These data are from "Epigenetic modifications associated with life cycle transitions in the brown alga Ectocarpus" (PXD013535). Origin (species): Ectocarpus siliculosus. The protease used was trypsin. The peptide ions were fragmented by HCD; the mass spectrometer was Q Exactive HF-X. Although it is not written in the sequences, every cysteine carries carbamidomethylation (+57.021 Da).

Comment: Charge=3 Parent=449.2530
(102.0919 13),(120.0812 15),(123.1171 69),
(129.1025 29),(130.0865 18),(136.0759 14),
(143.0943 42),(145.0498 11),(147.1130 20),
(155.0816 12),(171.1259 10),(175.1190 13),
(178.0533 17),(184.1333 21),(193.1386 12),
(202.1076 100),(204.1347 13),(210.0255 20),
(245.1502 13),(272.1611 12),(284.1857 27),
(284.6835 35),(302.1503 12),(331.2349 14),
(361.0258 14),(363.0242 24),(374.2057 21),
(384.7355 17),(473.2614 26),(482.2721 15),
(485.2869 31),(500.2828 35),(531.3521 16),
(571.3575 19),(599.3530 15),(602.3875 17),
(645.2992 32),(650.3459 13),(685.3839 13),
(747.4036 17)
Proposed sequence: KGWGTDVATVALK - 90%
Modifications: none | Chemical formula: C61H100N16O18 | Mass error: -2.2 ppm | Explained intensity: 17% | Species: Ectocarpus siliculosus
Explained peaks: 129.1025 [y1-H2O]; 130.0865 [y1-NH3]; 147.1130 [y1]; 331.2349 [y3]; 531.3521 [y5]; 602.3875 [y6]; 645.2992 [b6]